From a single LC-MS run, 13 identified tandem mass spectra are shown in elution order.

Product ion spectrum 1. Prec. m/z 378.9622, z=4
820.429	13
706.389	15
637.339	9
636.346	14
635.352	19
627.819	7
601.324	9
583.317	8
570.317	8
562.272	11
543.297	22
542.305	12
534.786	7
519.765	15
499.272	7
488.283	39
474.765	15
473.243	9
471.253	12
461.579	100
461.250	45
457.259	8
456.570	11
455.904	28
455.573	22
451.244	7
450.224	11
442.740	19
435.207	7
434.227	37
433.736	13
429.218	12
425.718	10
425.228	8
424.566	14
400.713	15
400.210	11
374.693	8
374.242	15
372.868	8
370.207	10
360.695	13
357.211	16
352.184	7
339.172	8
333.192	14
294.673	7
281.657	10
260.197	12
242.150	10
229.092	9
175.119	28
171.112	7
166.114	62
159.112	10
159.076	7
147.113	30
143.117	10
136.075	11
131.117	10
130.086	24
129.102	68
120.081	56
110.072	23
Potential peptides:
1. IQSVHKNAFNNLK (high, 99%)
Matched intensity: 42%
Precursor neutral mass: 1511.820 Da
Fragment ions: y1 +K = 147.113, y2 +L = 260.197, y3 +N = 374.242, y4 +N = 488.283, y5 +F = 635.352, y6 +A = 706.389, y7 +N = 820.429, y8^2 +K = 474.765, y9^2 +H = 543.297, y11^2 +SV = 636.346, y11^3 = 424.566, b2 +IQ = 242.150, y1-H2O = 129.102, y1-NH3 = 130.086, y3-NH3 = 357.211, y4-NH3 = 471.253, y9-NH3^2 = 534.786, HKNA internal = 451.244, KNAF internal = 461.250, imm(H) = 110.072, imm(F) = 120.081

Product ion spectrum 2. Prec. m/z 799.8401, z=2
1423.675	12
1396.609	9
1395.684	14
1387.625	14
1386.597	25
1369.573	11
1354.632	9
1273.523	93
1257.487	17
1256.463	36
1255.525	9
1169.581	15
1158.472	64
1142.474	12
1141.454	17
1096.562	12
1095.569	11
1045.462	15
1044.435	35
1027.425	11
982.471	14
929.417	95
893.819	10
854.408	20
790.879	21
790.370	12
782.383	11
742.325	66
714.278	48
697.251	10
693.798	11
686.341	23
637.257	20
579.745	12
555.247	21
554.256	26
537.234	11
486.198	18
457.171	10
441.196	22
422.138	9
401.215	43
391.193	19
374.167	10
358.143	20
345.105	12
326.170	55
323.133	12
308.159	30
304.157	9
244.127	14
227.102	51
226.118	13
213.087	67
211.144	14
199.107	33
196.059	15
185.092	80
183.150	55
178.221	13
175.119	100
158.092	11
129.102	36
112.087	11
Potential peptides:
1. DPLDNDKSC[+57.0215]YSER (high, 99%)
Matched intensity: 68%
Precursor neutral mass: 1597.666 Da
Fragment ions: y1 +R = 175.119, y2 +E = 304.157, y3 +S = 391.193, y4 +Y = 554.256, y5 +C[+57.0215] = 714.278, y7 +KS = 929.417, y8 +D = 1044.435, y9 +N = 1158.472, y9^2 = 579.745, y10 +D = 1273.523, y10^2 = 637.257, y11 +L = 1386.597, y11^2 = 693.798, y12^2 +P = 742.325, b2 +DP = 213.087, b3 +L = 326.170, b4 +D = 441.196, b5 +N = 555.247, y1-NH3 = 158.092, y3-NH3 = 374.167, y5-NH3 = 697.251, y9-NH3 = 1141.454, y10-NH3 = 1256.463, y11-NH3 = 1369.573, b3-H2O = 308.159, b5-H2O = 537.234, b9-H2O = 1027.425, a2 = 185.092, PL-CO internal = 183.150, PL internal = 211.144, DK internal = 244.127, DND internal = 345.105, imm(R-NH3) = 112.087

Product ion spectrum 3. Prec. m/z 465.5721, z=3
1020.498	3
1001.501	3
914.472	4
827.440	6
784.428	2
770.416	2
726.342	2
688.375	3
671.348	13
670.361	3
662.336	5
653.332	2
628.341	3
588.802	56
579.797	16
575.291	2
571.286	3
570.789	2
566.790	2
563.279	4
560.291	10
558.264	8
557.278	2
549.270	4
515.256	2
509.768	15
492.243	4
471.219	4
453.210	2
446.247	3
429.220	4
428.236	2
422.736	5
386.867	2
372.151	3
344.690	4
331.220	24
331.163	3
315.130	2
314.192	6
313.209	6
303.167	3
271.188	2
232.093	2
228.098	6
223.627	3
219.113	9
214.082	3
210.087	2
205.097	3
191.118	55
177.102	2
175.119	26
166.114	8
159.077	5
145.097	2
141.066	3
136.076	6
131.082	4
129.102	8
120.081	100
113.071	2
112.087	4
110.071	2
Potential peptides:
1. AFGTSSGVIEDRR (high, 99%)
Matched intensity: 84%
Precursor neutral mass: 1393.694 Da
Fragment ions: y1 +R = 175.119, y2 +R = 331.220, y2^2 = 166.114, y3 +D = 446.247, y3^2 = 223.627, y4 +E = 575.291, y5 +I = 688.375, y5^2 = 344.690, y7^2 +GV = 422.736, y9^2 +SS = 509.768, y10^2 +T = 560.291, y11^2 +G = 588.802, y12^2 +F = 662.336, b2 +AF = 219.113, y2-H2O = 313.209, y2-NH3 = 314.192, y3-H2O = 428.236, y3-NH3 = 429.220, y4-H2O = 557.278, y4-NH3 = 558.264, y5-H2O = 670.361, y5-NH3 = 671.348, y6-NH3 = 770.416, y7-NH3 = 827.440, y8-NH3 = 914.472, y9-NH3 = 1001.501, y11-H2O^2 = 579.797, y12-H2O^2 = 653.332, a2 = 191.118, GT-CO internal = 131.082, GT-H2O internal = 141.066, GT internal = 159.077, FG-CO internal = 177.102, FG internal = 205.097, SSG-H2O internal = 214.082, SSG internal = 232.093, SSGV internal = 331.163, imm(R-NH3) = 112.087, imm(F) = 120.081

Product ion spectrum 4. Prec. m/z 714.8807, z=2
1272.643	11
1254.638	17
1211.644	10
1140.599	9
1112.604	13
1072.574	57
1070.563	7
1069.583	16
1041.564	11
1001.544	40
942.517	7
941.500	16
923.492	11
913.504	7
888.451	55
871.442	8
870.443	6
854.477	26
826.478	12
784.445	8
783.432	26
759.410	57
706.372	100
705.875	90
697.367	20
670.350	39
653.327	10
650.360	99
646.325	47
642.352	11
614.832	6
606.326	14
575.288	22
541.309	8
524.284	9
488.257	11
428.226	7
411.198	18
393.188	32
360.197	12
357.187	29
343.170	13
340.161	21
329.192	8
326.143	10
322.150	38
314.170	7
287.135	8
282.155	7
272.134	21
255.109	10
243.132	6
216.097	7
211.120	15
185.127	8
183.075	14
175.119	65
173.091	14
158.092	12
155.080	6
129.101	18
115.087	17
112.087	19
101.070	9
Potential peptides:
1. EARALELASQANR (high, 99%)
Matched intensity: 82%
Precursor neutral mass: 1427.747 Da
Fragment ions: y1 +R = 175.119, y3 +AN = 360.197, y4 +Q = 488.257, y5 +S = 575.288, y6 +A = 646.325, y7 +L = 759.410, y8 +E = 888.451, y9 +L = 1001.544, y10 +A = 1072.574, y11^2 +R = 614.832, y12^2 +A = 650.360, b3 +EAR = 357.187, b4 +A = 428.226, b5 +L = 541.309, b6 +E = 670.350, b7 +L = 783.432, b8 +A = 854.477, b9 +S = 941.500, b11 +QA = 1140.599, b12 +N = 1254.638, y1-NH3 = 158.092, y2-NH3 = 272.134, y3-NH3 = 343.170, y8-H2O = 870.443, y11-NH3 = 1211.644, y11-NH3^2 = 606.326, b2-H2O = 183.075, b3-NH3 = 340.161, b4-NH3 = 411.198, b5-NH3 = 524.284, b6-NH3 = 653.327, b9-H2O = 923.492, a2 = 173.091, a3 = 329.192, a6 = 642.352, a8 = 826.478, a9 = 913.504, a11 = 1112.604, p-H2O^2 = 705.875, p-NH3^2 = 706.372, AL internal = 185.127, SQ internal = 216.097, LE internal = 243.132, ASQ internal = 287.135, ALE internal = 314.170, imm(Q) = 101.070, imm(R-NH3) = 112.087

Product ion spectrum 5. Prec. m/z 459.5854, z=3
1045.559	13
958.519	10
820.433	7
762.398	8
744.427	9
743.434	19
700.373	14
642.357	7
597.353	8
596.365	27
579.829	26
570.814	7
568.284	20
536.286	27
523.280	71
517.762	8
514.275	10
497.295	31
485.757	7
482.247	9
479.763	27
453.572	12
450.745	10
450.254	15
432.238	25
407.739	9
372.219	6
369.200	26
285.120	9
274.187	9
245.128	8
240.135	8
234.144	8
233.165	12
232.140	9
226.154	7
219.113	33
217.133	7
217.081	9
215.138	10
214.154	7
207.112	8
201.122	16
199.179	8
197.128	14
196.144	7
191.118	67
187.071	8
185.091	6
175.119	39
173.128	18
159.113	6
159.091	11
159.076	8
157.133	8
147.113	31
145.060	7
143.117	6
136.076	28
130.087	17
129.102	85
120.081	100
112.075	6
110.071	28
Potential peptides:
1. AFISGSAFVKHGR (high, 99%)
Matched intensity: 54%
Precursor neutral mass: 1375.734 Da
Fragment ions: y1 +R = 175.119, y2 +G = 232.140, y3 +H = 369.200, y4 +K = 497.295, y5 +V = 596.365, y6 +F = 743.434, y6^2 = 372.219, y7^2 +A = 407.739, y9 +GS = 958.519, y9^2 = 479.763, y10 +S = 1045.559, y10^2 = 523.280, y11^2 +I = 579.829, b2 +AF = 219.113, y10-H2O^2 = 514.275, y11-H2O^2 = 570.814, a2 = 191.118, SG internal = 145.060, SA internal = 159.076, IS-CO internal = 173.128, IS internal = 201.122, imm(H) = 110.071, imm(F) = 120.081

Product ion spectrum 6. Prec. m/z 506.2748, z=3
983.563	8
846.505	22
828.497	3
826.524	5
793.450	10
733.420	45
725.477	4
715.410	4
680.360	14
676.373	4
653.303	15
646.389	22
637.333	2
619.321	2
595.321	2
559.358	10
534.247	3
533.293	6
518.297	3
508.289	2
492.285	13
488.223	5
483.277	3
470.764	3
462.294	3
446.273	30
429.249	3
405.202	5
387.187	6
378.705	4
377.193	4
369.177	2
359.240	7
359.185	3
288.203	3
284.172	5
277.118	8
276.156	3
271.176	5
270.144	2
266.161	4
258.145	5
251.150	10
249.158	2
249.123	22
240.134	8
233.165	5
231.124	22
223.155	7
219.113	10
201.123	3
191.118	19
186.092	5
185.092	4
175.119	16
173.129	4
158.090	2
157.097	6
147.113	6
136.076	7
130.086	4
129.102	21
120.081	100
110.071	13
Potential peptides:
1. FEEKHLSSLSAIR (high, 99%)
Matched intensity: 67%
Precursor neutral mass: 1515.803 Da
Fragment ions: y1 +R = 175.119, y2 +I = 288.203, y3 +A = 359.240, y4 +S = 446.273, y5 +L = 559.358, y6 +S = 646.389, y7 +S = 733.420, y8 +L = 846.505, y9 +H = 983.563, y9^2 = 492.285, b2 +FE = 277.118, y1-NH3 = 158.090, y2-NH3 = 271.176, y4-NH3 = 429.249, y7-H2O = 715.410, y8-H2O = 828.497, y9-H2O^2 = 483.277, y12-H2O^2 = 676.373, b5-H2O = 653.303, a2 = 249.123, LS-CO internal = 173.129, LS internal = 201.123, HL-CO internal = 223.155, EK-H2O internal = 240.134, HL internal = 251.150, EK internal = 258.145, KH internal = 266.161, EEK-H2O internal = 369.177, EEK internal = 387.187, EKHL internal = 508.289, imm(H) = 110.071, imm(F) = 120.081

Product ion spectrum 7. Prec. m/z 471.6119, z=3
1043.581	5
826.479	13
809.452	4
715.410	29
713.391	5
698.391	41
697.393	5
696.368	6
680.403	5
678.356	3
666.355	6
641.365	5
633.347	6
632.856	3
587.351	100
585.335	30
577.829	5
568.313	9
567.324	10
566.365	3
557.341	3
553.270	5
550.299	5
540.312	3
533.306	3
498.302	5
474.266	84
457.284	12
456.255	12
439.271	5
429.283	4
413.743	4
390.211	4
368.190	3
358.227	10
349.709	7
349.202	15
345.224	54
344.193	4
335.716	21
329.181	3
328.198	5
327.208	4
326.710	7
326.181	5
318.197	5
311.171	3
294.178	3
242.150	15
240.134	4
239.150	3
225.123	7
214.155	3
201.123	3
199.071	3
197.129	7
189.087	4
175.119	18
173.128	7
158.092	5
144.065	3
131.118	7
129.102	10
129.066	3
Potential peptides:
1. LQKGASLQIEGLR (high, 99%)
Matched intensity: 70%
Precursor neutral mass: 1411.814 Da
Fragment ions: y1 +R = 175.119, y3 +GL = 345.224, y4 +E = 474.266, y5 +I = 587.351, y5^2 = 294.178, y6 +Q = 715.410, y10 = 1043.581, b2 +LQ = 242.150, b5 +KGA = 498.302, b6 +S = 585.335, b7^2 +L = 349.709, b8 +Q = 826.479, b8^2 = 413.743, y1-NH3 = 158.092, y3-NH3 = 328.198, y4-H2O = 456.255, y6-H2O = 697.393, y6-H2O^2 = 349.202, y11-NH3^2 = 577.829, y12-H2O^2 = 641.365, b2-NH3 = 225.123, b6-H2O = 567.324, b6-NH3 = 568.313, b7-H2O = 680.403, b8-NH3 = 809.452, a2 = 214.155, a6 = 557.341, GA internal = 129.066, SL-CO internal = 173.128, SL internal = 201.123, SLQ-H2O internal = 311.171, SLQ internal = 329.181, KGAS internal = 344.193

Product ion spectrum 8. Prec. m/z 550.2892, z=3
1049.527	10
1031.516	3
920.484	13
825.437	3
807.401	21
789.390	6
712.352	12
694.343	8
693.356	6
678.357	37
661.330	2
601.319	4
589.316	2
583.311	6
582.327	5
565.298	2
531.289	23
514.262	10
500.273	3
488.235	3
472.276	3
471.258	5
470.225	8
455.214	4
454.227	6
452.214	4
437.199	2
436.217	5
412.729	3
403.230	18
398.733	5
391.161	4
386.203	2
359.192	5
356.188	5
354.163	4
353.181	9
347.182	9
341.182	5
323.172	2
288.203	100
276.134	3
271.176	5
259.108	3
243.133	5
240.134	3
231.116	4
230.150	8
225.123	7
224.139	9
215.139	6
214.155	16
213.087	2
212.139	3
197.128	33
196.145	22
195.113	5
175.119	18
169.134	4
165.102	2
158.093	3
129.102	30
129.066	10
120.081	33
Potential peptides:
1. QIETKELEFQDLR (high, 99%)
Matched intensity: 71%
Precursor neutral mass: 1647.846 Da
Fragment ions: y1 +R = 175.119, y2 +L = 288.203, y3 +D = 403.230, y4 +Q = 531.289, y5 +F = 678.357, y6 +E = 807.401, y7 +L = 920.484, y8 +E = 1049.527, y9^2 +K = 589.316, y1-NH3 = 158.093, y2-NH3 = 271.176, y3-NH3 = 386.203, y4-NH3 = 514.262, y5-NH3 = 661.330, y6-H2O = 789.390, y8-H2O = 1031.516, b2-H2O = 224.139, b2-NH3 = 225.123, b3-H2O = 353.181, b3-NH3 = 354.163, b4-H2O = 454.227, b4-NH3 = 455.214, b5-H2O = 582.327, b5-NH3 = 583.311, b6-NH3 = 712.352, b6-H2O^2 = 356.188, b7-NH3 = 825.437, b7-H2O^2 = 412.729, a2 = 214.155, TK-H2O internal = 212.139, IE-CO internal = 215.139, TK internal = 230.150, IE internal = 243.133, FQ internal = 276.134, ETK-H2O internal = 341.182, ETK internal = 359.192, FQD internal = 391.161, IETK internal = 472.276, ETKE internal = 488.235, KELE internal = 500.273, imm(F) = 120.081

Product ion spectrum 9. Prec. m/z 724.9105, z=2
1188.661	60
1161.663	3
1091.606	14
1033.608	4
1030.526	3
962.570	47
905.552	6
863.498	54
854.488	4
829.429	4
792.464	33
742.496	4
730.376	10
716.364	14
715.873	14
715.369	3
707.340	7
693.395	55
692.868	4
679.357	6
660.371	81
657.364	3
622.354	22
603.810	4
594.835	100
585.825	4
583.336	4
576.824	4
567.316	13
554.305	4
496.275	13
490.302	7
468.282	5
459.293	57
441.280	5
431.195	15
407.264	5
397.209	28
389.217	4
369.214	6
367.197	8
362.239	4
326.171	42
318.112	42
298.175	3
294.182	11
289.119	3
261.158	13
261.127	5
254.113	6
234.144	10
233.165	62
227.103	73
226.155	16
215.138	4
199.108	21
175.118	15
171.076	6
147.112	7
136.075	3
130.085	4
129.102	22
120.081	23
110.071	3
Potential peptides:
1. FIPEVAVAYPKSK (high, 99%)
Matched intensity: 71%
Precursor neutral mass: 1447.806 Da
Fragment ions: y1 +K = 147.112, y2 +S = 234.144, y3 +K = 362.239, y4 +P = 459.293, y5 +Y = 622.354, y6 +A = 693.395, y7 +V = 792.464, y8 +A = 863.498, y9 +V = 962.570, y10 +E = 1091.606, y11 +P = 1188.661, y11^2 = 594.835, b2 +FI = 261.158, b6 = 657.364, y1-H2O = 129.102, y1-NH3 = 130.085, y4-H2O = 441.280, y11-H2O^2 = 585.825, a2 = 233.165, PE-CO internal = 199.108, PK internal = 226.155, PE internal = 227.103, PEV internal = 326.171, YPK internal = 389.217, PEVA internal = 397.209, PEVAV internal = 496.275, PEVAVA internal = 567.316, imm(F) = 120.081, imm(Y) = 136.075

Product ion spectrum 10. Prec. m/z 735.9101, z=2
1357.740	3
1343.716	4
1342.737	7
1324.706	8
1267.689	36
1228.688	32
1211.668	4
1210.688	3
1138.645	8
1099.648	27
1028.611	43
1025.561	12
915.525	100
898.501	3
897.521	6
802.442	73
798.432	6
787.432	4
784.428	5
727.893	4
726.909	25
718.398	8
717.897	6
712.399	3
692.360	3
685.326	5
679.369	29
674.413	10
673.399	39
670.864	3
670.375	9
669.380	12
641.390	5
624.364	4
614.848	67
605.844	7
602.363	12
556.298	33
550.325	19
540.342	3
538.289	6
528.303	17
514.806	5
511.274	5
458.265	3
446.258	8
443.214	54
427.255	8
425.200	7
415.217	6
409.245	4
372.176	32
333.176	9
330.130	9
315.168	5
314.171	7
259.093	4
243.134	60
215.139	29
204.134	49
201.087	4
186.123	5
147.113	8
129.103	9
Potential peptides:
1. LEEALLEARLEGK (high, 99%)
Matched intensity: 92%
Precursor neutral mass: 1469.806 Da
Fragment ions: y1 +K = 147.113, y2 +G = 204.134, y3 +E = 333.176, y4 +L = 446.258, y5 +R = 602.363, y6 +A = 673.399, y7 +E = 802.442, y8 +L = 915.525, y8^2 = 458.265, y9 +L = 1028.611, y9^2 = 514.806, y10 +A = 1099.648, y10^2 = 550.325, y11 +E = 1228.688, y11^2 = 614.848, y12 +E = 1357.740, y12^2 = 679.369, b2 +LE = 243.134, b3 +E = 372.176, b4 +A = 443.214, b5 +L = 556.298, b6 +L = 669.380, b9 +EAR = 1025.561, b10 +L = 1138.645, b11 +E = 1267.689, b12 +G = 1324.706, y1-H2O = 129.103, y2-H2O = 186.123, y3-H2O = 315.168, y7-H2O = 784.428, y8-H2O = 897.521, y8-NH3 = 898.501, y11-H2O = 1210.688, y11-NH3 = 1211.668, y11-H2O^2 = 605.844, b4-H2O = 425.200, b5-H2O = 538.289, a2 = 215.139, a4 = 415.217, a5 = 528.303, a6 = 641.390, p-H2O^2 = 726.909, EA internal = 201.087, EE internal = 259.093, EAL internal = 314.171, EEA internal = 330.130, EALL internal = 427.255

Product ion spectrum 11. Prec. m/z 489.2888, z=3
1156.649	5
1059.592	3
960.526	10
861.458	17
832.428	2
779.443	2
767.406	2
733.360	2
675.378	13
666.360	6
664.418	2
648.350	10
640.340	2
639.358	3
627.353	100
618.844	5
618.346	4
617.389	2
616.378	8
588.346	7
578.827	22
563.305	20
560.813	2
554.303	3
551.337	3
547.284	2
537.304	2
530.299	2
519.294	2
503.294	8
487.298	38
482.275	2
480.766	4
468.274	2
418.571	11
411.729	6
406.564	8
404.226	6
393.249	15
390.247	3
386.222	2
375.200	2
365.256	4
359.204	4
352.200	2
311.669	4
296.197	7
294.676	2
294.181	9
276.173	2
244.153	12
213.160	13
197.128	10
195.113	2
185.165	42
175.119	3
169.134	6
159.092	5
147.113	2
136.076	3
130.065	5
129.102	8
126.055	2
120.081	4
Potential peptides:
1. VLPPVVWSTPSRK (high, 99%)
Matched intensity: 75%
Precursor neutral mass: 1464.845 Da
Fragment ions: y1 +K = 147.113, y3 +SR = 390.247, y4 +P = 487.298, y4^2 = 244.153, y5 +T = 588.346, y5^2 = 294.676, y6 +S = 675.378, y7 +W = 861.458, y8 +V = 960.526, y8^2 = 480.766, y9 +V = 1059.592, y9^2 = 530.299, y10 +P = 1156.649, y10^2 = 578.827, y10^3 = 386.222, y11^2 +P = 627.353, y11^3 = 418.571, b2 +VL = 213.160, y1-H2O = 129.102, y11-H2O^2 = 618.346, y11-NH3^2 = 618.844, a2 = 185.165, PV-CO internal = 169.134, PP internal = 195.113, PV internal = 197.128, PPV internal = 294.181, PVV internal = 296.197, PPVV internal = 393.249, PVVW internal = 482.275, PPVVWS internal = 666.360, imm(W) = 159.092

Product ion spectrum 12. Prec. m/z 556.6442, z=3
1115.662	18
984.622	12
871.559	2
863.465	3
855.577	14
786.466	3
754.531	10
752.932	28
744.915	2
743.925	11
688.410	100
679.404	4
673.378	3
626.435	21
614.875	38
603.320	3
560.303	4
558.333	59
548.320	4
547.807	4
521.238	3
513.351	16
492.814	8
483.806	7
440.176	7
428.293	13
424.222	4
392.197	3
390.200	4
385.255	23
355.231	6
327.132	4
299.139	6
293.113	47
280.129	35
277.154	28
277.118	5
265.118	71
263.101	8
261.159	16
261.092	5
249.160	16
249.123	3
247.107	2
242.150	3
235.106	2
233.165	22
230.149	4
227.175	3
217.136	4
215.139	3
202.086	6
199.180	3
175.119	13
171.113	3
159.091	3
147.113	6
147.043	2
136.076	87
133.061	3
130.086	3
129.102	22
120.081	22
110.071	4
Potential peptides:
1. YEFIMETKLKPLR (high, 99%)
Matched intensity: 76%
Precursor neutral mass: 1666.911 Da
Fragment ions: y1 +R = 175.119, y3 +PL = 385.255, y4 +K = 513.351, y5 +L = 626.435, y6 +K = 754.531, y7 +T = 855.577, y7^2 = 428.293, y8 +E = 984.622, y8^2 = 492.814, y9 +M = 1115.662, y9^2 = 558.333, y10^2 +I = 614.875, y11^2 +F = 688.410, y12^2 +E = 752.932, b2 +YE = 293.113, y8-H2O^2 = 483.806, y11-H2O^2 = 679.404, y12-H2O^2 = 743.925, a2 = 265.118, TK internal = 230.149, FI-CO internal = 233.165, EF-CO internal = 249.123, ME internal = 261.092, FI internal = 261.159, EF internal = 277.118, EFI internal = 390.200, FIM internal = 392.197, imm(F) = 120.081, imm(Y) = 136.076

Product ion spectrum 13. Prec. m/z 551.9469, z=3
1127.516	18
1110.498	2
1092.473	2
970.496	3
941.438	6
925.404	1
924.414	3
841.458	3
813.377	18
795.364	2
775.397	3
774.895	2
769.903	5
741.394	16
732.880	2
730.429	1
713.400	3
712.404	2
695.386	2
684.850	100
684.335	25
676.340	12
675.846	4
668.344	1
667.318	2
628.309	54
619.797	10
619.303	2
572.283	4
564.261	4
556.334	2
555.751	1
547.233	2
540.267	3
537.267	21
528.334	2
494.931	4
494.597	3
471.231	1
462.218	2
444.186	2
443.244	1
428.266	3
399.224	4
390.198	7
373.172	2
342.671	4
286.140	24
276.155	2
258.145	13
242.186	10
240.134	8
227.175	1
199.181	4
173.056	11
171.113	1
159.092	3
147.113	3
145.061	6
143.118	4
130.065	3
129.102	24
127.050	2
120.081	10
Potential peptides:
1. DGLIKWQEFFNEK (high, 99%)
Matched intensity: 93%
Precursor neutral mass: 1652.819 Da
Fragment ions: y1 +K = 147.113, y2 +E = 276.155, y3 +N = 390.198, y4 +F = 537.267, y5 +F = 684.335, y5^2 = 342.671, y6 +E = 813.377, y7 +Q = 941.438, y8 +W = 1127.516, y8^2 = 564.261, y9^2 +K = 628.309, y10^2 +I = 684.850, y11^2 +L = 741.394, y11^3 = 494.597, y12^2 +G = 769.903, b2 +DG = 173.056, b3 +L = 286.140, b4 +I = 399.224, b6 +KW = 713.400, b7 +Q = 841.458, b8 +E = 970.496, y1-H2O = 129.102, y3-NH3 = 373.172, y6-H2O = 795.364, y7-NH3 = 924.414, y7-H2O^2 = 462.218, y8-NH3 = 1110.498, y8-NH3^2 = 555.751, y9-H2O^2 = 619.303, y9-NH3^2 = 619.797, y10-H2O^2 = 675.846, y10-NH3^2 = 676.340, y11-NH3^2 = 732.880, b6-H2O = 695.386, a2 = 145.061, a3 = 258.145, GL-CO internal = 143.118, GL internal = 171.113, LI-CO internal = 199.181, LI internal = 227.175, IK internal = 242.186, IKW internal = 428.266, KWQ internal = 443.244, WQE internal = 444.186, KWQE internal = 572.283, imm(F) = 120.081, imm(W) = 159.092, y11^3+i = 494.931

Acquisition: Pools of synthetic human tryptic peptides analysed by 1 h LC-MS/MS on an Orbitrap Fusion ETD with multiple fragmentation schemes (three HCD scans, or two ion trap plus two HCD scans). Sample conditions: run type: standard. Fragmentation type: HCD. Source: synthetic peptides.